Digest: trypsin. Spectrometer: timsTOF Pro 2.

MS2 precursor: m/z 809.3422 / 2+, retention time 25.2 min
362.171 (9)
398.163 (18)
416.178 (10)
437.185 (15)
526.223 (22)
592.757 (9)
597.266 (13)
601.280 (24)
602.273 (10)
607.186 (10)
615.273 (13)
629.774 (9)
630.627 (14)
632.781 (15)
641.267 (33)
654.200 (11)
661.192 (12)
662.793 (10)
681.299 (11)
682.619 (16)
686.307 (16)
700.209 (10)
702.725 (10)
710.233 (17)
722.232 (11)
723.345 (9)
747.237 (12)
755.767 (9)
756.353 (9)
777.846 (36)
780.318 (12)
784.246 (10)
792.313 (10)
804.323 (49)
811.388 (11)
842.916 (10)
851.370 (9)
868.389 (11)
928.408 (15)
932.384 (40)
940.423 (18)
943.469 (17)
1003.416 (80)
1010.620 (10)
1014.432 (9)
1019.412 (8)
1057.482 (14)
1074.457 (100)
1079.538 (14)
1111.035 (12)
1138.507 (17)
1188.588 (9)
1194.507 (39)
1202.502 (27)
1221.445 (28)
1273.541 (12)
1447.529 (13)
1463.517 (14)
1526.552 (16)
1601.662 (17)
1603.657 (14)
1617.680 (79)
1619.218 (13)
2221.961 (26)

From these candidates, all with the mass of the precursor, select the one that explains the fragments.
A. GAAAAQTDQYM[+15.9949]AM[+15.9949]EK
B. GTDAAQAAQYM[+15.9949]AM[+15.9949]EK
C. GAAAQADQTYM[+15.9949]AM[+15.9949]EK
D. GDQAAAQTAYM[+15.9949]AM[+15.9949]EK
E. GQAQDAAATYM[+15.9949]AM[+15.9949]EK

B fits best.

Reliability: 99%
Labelled peaks:
- 641.267: y5
- 804.323: y6
- 932.384: y7
- 1003.416: y8
- 1074.457: y9
- 1202.502: y10
- 1273.541: y11
- 416.178: b5
- 615.273: b7
- 686.307: b8
- 868.389: y7-CH4SO
- 592.757: y10-H2O^2
- 398.163: b5-H2O
- 526.223: b6-H2O
- 597.266: b7-H2O
- 1617.680: parent